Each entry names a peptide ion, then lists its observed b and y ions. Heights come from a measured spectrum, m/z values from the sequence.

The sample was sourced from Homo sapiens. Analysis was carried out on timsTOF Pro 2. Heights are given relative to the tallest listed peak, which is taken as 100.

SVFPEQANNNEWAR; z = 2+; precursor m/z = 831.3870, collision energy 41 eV
688.33 100 b6
759.37 46 b7
789.36 23 y6
903.41 50 y7
974.44 38 y8
1101.50 31 b10
1102.50 52 y9
1231.55 42 y10
1328.60 24 y11
1475.67 52 y12

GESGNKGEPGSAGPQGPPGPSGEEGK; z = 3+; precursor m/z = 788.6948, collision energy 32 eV
477.73 81 y10^2
618.80 75 y13^2
630.28 82 b7
647.31 100 y14^2
677.31 90 b15^2
705.82 42 b16^2
802.87 85 b18^2
954.45 59 y10
1071.47 68 b12
1410.62 42 b16

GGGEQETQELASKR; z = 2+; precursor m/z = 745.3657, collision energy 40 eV
390.25 75 y3
429.17 70 b5
461.28 49 y4
574.37 31 y5
703.41 73 y6
831.47 54 y7
916.36 99 b9
932.52 100 y8
1061.56 53 y9
1187.52 37 b12
1189.62 89 y10
1315.61 39 b13